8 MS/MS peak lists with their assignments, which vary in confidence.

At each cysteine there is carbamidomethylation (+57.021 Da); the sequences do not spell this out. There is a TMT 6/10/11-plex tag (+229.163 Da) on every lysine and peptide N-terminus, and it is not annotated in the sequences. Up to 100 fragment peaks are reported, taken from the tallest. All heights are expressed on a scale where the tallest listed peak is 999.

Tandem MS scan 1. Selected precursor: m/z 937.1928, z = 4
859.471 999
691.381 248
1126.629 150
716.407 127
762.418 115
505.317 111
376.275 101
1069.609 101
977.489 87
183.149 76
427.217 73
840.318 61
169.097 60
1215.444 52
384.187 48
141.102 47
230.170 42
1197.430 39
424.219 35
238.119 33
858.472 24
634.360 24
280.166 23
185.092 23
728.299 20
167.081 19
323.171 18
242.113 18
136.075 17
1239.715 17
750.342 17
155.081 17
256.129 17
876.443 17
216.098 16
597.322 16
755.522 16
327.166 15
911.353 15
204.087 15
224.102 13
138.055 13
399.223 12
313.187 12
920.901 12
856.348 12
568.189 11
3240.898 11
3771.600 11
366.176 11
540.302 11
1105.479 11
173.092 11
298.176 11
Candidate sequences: not identified

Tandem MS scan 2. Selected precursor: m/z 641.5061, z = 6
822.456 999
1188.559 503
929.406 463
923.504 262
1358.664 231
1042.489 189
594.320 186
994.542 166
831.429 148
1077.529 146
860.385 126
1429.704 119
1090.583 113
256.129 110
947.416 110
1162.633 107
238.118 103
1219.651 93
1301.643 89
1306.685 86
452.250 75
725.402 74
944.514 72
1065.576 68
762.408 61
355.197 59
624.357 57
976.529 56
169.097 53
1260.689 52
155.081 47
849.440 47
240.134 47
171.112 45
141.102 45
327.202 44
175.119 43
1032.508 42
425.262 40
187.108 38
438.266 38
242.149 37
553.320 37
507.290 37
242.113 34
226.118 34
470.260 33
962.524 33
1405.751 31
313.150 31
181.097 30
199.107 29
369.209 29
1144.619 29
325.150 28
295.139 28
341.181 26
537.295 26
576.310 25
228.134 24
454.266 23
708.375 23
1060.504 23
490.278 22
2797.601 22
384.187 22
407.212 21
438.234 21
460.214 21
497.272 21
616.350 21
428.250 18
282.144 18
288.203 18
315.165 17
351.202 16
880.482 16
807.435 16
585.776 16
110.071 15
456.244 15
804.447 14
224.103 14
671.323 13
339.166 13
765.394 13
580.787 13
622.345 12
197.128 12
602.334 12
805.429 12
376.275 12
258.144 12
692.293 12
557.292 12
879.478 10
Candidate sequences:
#1 AHSS(ph)PASLQLGAVSPGTLTPTGVVSGPAATPTAQHLR (confidence 0.60)
#2 AHS(ph)SPASLQLGAVSPGTLTPTGVVSGPAATPTAQHLR (confidence 0.35)
The site of the modification is ambiguous.
Fragment annotation (top candidate): 822.456 = y7; 1188.559 = b9; 929.406 = b7-H2O; 923.504 = y8; 1358.664 = b11; 1042.489 = b8-H2O; 594.320 = b4-H3PO4; 994.542 = y9; 860.385 = b6; 1429.704 = b12; 1090.583 = b9-H3PO4; 256.129 = internal-PAS; 947.416 = b7; 1162.633 = y11; 238.118 = internal-PAS-H2O; 1219.651 = y12; 1301.643 = b10; 1306.685 = y13; 725.402 = y6; 1065.576 = y10; 762.408 = b6-H3PO4; 355.197 = internal-AVSP; 624.357 = y5; 976.529 = y9-H2O; 169.097 = internal-PA; 1260.689 = b11-H3PO4; 155.081 = internal-PG; 849.440 = b7-H3PO4; 240.134 = internal-PAA; 171.112 = internal-LG; 141.102 = internal-PA-CO; 175.119 = y1; 1032.508 = a8; 425.262 = y3; 187.108 = internal-VS; 438.266 = b2; 242.149 = internal-LQ; 553.320 = y4; 507.290 = b3-H2O; 242.113 = internal-SPG; 226.118 = internal-GPA; 470.260 = internal-PGTLT; 962.524 = b8-H3PO4; 1405.751 = y14; 313.150 = internal-SGPA; 181.097 = internal-TP-H2O; 199.107 = internal-TP; 369.209 = internal-PASL; 1144.619 = y11-H2O; 341.181 = internal-VSPG; 228.134 = internal-GAV; 454.266 = internal-PTGVV; 708.375 = y6-NH3; 1060.504 = b8; 438.234 = internal-PAATP; 497.272 = internal-PASLQ; 288.203 = y2; 315.165 = internal-GAVS; 880.482 = y18^2; 585.776 = b9-H2O^2; 110.071 = H immonium; 804.447 = y7-H2O; 224.103 = internal-SPG-H2O; 671.323 = b11-NH3^2; 602.334 = b10-H3PO4^2; 805.429 = y7-NH3; 258.144 = internal-AVS; 692.293 = b4

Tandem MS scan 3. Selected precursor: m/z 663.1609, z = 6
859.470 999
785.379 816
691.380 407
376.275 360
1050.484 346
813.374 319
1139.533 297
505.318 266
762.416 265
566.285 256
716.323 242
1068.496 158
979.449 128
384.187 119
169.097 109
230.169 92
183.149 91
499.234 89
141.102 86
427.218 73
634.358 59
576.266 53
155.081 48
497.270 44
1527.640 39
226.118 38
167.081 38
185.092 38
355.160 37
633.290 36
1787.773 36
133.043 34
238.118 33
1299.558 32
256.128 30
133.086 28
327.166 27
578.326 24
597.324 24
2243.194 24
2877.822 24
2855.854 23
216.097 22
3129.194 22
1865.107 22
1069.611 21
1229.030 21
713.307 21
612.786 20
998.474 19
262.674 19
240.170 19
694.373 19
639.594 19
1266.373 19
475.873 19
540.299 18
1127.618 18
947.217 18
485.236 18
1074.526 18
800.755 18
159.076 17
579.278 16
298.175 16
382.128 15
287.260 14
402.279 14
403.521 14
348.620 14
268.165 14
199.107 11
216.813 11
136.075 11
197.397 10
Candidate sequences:
#1 CGEAS(ph)PPSAACGSPASQLVATPSLELGPIPAGEEK (confidence 0.90)
Fragment annotation: 859.470 = y6; 691.380 = y4; 376.275 = y1; 813.374 = b6-H3PO4; 1139.533 = b10-H3PO4; 505.318 = y2; 762.416 = y5; 716.323 = b5-H3PO4; 1068.496 = b9-H3PO4; 384.187 = internal-PASQ; 169.097 = internal-PA; 230.169 = whole tag; 141.102 = internal-PA-CO; 427.218 = internal-PSLE; 634.358 = y3; 576.266 = b3; 155.081 = internal-GP; 497.270 = internal-PASQL; 226.118 = internal-PAG; 167.081 = internal-PS-H2O; 185.092 = internal-PS; 355.160 = internal-PAGE; 133.043 = C(cam) immonium; 238.118 = internal-PSA-H2O; 1299.558 = b11-H3PO4; 256.128 = internal-PSA; 327.166 = internal-PSAA; 597.324 = internal-PSLELG; 216.097 = internal-SQ; 1069.611 = y8; 540.299 = internal-PSLEL; 159.076 = internal-SA; 298.175 = internal-PSL; 268.165 = internal-LGP; 199.107 = internal-TP

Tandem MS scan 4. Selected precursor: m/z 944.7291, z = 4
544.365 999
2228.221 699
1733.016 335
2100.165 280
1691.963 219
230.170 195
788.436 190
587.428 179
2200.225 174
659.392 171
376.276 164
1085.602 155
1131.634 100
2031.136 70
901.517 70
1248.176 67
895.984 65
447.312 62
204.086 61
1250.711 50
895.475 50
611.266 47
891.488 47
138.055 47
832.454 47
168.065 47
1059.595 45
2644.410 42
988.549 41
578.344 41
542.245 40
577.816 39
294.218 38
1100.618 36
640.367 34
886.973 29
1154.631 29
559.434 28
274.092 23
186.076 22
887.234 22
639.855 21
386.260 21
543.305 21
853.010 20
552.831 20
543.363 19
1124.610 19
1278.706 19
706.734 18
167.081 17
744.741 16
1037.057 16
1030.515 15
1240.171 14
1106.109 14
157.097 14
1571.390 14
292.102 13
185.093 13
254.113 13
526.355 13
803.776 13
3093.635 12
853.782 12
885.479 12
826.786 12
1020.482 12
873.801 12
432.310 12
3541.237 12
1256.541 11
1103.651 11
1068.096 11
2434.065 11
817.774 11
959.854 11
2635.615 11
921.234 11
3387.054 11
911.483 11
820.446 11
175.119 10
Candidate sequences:
#1 KPWTCFPKPSNSQPT(ph)S(ph)PSLEDPAK (confidence 0.70)
#2 KPWTCFPKPSNS(ph)QPTS(ph)PSLEDPAK (confidence 0.25)
The site of the modification is ambiguous.
Fragment annotation (top candidate): 544.365 = y3; 2228.221 = b13-H2O; 1733.016 = b8; 2100.165 = b12-H2O; 230.170 = whole tag; 788.436 = y5; 587.428 = b1; 659.392 = y4; 376.276 = y1; 1085.602 = y8; 1131.634 = b5; 2031.136 = b11; 901.517 = y6; 447.312 = y2; 1250.711 = a6; 1059.595 = b12^2; 988.549 = y7; 578.344 = b8^3; 542.245 = internal-PSLED; 577.816 = y9-H3PO4^2; 294.218 = b1^2; 1154.631 = y9-H3PO4; 559.434 = a1; 639.855 = b6^2; 543.305 = y8^2; 1278.706 = b6; 706.734 = b12^3; 167.081 = internal-PS-H2O; 157.097 = internal-PS-CO; 185.093 = internal-PS; 526.355 = y3-H2O

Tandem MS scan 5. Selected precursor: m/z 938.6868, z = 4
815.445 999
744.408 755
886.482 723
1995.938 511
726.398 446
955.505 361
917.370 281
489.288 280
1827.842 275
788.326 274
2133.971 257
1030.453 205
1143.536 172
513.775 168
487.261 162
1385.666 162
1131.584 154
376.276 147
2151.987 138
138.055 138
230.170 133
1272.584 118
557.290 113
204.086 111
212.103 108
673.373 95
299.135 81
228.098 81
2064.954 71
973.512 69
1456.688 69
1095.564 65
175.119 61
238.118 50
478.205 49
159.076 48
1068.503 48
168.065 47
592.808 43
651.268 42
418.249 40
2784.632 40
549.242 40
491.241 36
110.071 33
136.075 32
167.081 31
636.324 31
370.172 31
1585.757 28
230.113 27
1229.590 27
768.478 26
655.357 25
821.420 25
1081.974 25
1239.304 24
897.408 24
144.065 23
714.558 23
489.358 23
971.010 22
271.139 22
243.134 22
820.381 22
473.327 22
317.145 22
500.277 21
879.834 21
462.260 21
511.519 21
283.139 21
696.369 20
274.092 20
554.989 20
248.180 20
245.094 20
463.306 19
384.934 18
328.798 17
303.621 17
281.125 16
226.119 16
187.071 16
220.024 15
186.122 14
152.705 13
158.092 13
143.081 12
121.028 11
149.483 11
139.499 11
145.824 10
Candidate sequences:
#1 STAPSAAASASASAAASS(ph)PAGGGAEALELLEHCGVCR (confidence 0.75)
#2 STAPSAAASAS(ph)ASAAASSPAGGGAEALELLEHCGVCR (confidence 0.20)
The site of the modification is ambiguous.
Fragment annotation (top candidate): 815.445 = b7; 744.408 = b6; 886.482 = b8; 1995.938 = y19; 726.398 = b6-H2O; 955.505 = b9-H2O; 917.370 = y7; 489.288 = b3; 1827.842 = y17; 788.326 = y6; 1030.453 = y8; 1143.536 = y9; 1385.666 = y11; 1131.584 = b11; 2151.987 = y21-H3PO4; 230.170 = whole tag; 1272.584 = y10; 212.103 = internal-SAA-H2O; 673.373 = b5; 2064.954 = y20-H3PO4; 973.512 = b9; 1456.688 = y12; 175.119 = y1; 159.076 = internal-SA; 651.268 = y5; 418.249 = b2; 491.241 = y4; 110.071 = H immonium; 1585.757 = y13; 230.113 = internal-SAA; 655.357 = b5-H2O; 1081.974 = y20^2; 243.134 = internal-LE; 820.381 = y14-NH3^2; 317.145 = internal-ASAS; 283.139 = internal-PAGG; 226.119 = internal-PAG; 158.092 = y1-NH3; 143.081 = internal-AA

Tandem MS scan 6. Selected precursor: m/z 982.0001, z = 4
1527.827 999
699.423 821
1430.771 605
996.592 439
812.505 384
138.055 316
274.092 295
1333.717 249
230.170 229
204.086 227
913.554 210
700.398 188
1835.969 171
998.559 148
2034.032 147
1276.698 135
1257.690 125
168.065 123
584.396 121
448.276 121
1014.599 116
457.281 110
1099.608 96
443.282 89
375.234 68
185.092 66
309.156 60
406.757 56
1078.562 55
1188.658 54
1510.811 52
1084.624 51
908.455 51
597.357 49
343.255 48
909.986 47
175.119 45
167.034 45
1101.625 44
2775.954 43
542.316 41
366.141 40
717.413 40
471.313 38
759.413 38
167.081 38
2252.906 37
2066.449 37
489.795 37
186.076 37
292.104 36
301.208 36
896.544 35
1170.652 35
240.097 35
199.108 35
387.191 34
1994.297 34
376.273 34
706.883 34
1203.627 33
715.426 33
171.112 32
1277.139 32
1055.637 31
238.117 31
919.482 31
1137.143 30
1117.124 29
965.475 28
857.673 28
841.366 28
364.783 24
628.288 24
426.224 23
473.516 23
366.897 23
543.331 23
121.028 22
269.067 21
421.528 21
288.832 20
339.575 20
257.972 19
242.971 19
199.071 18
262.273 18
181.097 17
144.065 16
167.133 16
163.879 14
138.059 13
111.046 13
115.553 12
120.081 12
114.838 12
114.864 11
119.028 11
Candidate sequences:
#1 IGALDLTTSSSPTTTTQSPAAS(ph)PPPHTGQIPLDLSR (confidence 0.70)
#2 IGALDLTTSSS(ph)PTTTTQSPAASPPPHTGQIPLDLSR (confidence 0.10)
#3 IGALDLTTSSSPTTTTQS(ph)PAASPPPHTGQIPLDLSR (confidence 0.05)
The site of the modification is ambiguous.
Fragment annotation (top candidate): 1527.827 = y14; 699.423 = b5; 1430.771 = y13; 996.592 = b8-H2O; 812.505 = b6; 1333.717 = y12; 230.170 = whole tag; 913.554 = b7; 700.398 = y6; 1835.969 = y18-H3PO4; 998.559 = y9; 1257.690 = b11-H2O; 584.396 = b4; 1014.599 = b8; 1099.608 = y10; 375.234 = y3; 185.092 = internal-SP; 1188.658 = b10; 1510.811 = y14-NH3; 343.255 = b1; 175.119 = y1; 1101.625 = b9; 471.313 = b3; 167.081 = internal-SP-H2O; 1170.652 = b10-H2O; 199.108 = internal-PT; 706.883 = y13-H2O^2; 171.112 = internal-PT-CO; 181.097 = internal-PT-H2O

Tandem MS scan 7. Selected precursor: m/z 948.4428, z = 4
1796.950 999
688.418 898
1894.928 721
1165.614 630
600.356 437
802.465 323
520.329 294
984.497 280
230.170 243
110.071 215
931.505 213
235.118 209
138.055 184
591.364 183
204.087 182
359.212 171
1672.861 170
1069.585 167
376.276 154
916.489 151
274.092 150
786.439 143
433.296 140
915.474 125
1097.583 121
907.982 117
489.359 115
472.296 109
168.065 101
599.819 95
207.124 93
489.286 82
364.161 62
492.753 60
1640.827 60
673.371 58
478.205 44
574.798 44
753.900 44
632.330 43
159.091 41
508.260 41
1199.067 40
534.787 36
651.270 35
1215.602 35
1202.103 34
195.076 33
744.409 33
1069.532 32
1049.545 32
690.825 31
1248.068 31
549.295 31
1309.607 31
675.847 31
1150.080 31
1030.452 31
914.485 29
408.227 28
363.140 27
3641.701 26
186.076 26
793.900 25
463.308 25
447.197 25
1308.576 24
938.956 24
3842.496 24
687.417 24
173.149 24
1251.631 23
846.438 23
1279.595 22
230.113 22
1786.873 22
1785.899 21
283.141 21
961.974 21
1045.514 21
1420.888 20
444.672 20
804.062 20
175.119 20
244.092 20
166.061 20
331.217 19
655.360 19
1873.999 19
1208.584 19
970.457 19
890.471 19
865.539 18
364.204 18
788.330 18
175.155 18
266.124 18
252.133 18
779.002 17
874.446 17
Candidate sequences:
#1 EIQWES(ph)LTTSAAEGAHPS(ph)PLMPHENPASGK (confidence 0.99)
Fragment annotation: 688.418 = y5; 1165.614 = y9; 600.356 = b3; 802.465 = y6; 520.329 = y3; 984.497 = b6-H3PO4; 230.170 = whole tag; 110.071 = H immonium; 931.505 = y7; 235.118 = internal-HP; 591.364 = y4; 359.212 = b1; 1672.861 = y14-H3PO4; 376.276 = y1; 786.439 = b4; 433.296 = y2; 915.474 = b5; 1097.583 = b7-H3PO4; 472.296 = b2; 207.124 = internal-HP-CO; 364.161 = internal-PHE; 478.205 = internal-PHEN; 574.798 = y9-NH3^2; 753.900 = y12^2; 159.091 = W immonium; 1199.067 = b20-H3PO4^2; 534.787 = y8^2; 1069.532 = y19-H3PO4^2; 1248.068 = b20^2; 914.485 = y7-NH3; 230.113 = internal-SAA; 1785.899 = b15-H3PO4; 283.141 = internal-NPA; 961.974 = b16-H3PO4^2; 244.092 = internal-EN; 331.217 = a1; 266.124 = internal-GAH

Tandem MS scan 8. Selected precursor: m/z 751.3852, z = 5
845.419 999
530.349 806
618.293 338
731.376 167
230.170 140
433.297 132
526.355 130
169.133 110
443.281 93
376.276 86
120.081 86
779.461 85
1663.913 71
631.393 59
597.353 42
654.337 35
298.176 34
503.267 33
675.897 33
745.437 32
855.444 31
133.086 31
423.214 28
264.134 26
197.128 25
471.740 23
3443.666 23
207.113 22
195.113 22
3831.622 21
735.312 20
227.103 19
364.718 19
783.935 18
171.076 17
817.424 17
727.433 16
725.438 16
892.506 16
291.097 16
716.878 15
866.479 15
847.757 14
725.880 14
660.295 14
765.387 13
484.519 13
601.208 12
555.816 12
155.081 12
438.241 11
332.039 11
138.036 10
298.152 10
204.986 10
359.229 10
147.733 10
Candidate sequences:
#1 GTDDLNPVTST(ph)PAKPSSPPPEFSFNTPGK (confidence 0.35)
#2 GTDDLNPVTSTPAKPS(ph)SPPPEFSFNTPGK (confidence 0.15)
#3 GTDDLNPVTS(ph)TPAKPSSPPPEFSFNTPGK (confidence 0.15)
#4 GTDDLNPVT(ph)STPAKPSSPPPEFSFNTPGK (confidence 0.10)
The site of the modification is ambiguous.
Fragment annotation (top candidate): 845.419 = b6; 530.349 = y3; 618.293 = b4; 731.376 = b5; 230.170 = whole tag; 433.297 = y2; 526.355 = internal-PAK; 169.133 = internal-PV-CO; 376.276 = y1; 120.081 = F immonium; 631.393 = y4; 298.176 = internal-PVT; 503.267 = b3; 745.437 = y5; 197.128 = internal-PV; 195.113 = internal-PP; 227.103 = internal-PE; 817.424 = y13^2; 727.433 = y5-H2O; 892.506 = y6; 155.081 = internal-PG; 438.241 = y6-NH3^2

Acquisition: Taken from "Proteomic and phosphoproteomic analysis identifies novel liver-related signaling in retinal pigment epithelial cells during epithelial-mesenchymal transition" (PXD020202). Sample source (organism): Homo sapiens. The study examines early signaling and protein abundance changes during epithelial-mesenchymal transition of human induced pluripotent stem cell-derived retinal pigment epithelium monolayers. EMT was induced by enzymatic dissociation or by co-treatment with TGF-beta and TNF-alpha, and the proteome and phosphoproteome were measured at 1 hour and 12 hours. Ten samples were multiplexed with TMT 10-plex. Proteolytic enzyme: trypsin. Source instrument: Q Exactive. Fragment m/z values are singly charged equivalents where a charge could be assigned, and as recorded otherwise.